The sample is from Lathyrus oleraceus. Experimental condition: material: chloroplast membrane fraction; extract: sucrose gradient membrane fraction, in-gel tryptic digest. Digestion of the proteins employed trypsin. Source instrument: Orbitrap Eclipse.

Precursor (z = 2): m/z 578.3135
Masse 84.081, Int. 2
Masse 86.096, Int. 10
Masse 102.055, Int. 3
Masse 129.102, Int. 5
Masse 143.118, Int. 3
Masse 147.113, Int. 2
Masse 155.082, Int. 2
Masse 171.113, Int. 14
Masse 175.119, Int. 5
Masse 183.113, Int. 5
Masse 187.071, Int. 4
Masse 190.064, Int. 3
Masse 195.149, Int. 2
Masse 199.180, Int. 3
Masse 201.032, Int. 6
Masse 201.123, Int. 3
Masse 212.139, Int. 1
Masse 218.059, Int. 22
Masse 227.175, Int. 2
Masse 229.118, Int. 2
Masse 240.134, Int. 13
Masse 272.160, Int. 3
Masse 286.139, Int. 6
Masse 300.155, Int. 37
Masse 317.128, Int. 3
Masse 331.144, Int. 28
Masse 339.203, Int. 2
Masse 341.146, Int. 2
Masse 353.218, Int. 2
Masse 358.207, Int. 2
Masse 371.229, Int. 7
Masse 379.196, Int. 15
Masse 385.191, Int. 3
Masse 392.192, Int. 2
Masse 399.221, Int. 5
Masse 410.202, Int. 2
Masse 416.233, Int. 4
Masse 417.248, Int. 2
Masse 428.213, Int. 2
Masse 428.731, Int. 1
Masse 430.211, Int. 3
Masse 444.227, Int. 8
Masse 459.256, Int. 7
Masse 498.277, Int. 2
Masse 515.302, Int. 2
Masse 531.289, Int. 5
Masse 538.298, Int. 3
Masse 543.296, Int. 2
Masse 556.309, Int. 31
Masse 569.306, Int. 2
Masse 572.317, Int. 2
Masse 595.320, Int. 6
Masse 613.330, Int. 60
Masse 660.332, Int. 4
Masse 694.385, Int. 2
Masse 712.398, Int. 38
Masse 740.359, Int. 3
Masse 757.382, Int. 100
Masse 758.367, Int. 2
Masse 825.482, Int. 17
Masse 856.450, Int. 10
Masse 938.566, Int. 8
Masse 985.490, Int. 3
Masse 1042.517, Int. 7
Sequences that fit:
  GC(cam)LLVGPPGTGK, confident
PTMs: carbamidomethylation on C2
Molecular formula: C50H86N14O15S
Theoretical neutral mass: 1154.6118 Da
Precursor mass error: +0.6 ppm
Explained intensity: 48%
Cleavages seen: 7 of 11
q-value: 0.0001
From protein: AAA+ ATPase domain-containing protein (KIW84_050337, A0A9D5A987)
Protein positions: 294-305
Order not shown by the fragments: G1-C2, P8-G11
Explained peaks: Imm-K-NH3 (84.08) | Imm-L/I (86.10) | y1-H2O (129.10) | y1 (147.11) | internal GP (155.08) | a2 (190.06) | internal LL-CO (199.18) | b2 (218.06) | internal LL (227.18) | b3 (331.14) | internal PPGTG (410.20) | a4 (416.23) | b4 (444.23) | y5 (459.26) | a5 (515.30) | y6-H2O (538.30) | b5 (543.30) | y6 (556.31) | parent-H2O^2 (569.31) | y7-H2O (595.32) | y7 (613.33) | y8-H2O (694.39) | y8 (712.40) | y9 (825.48) | y10 (938.57)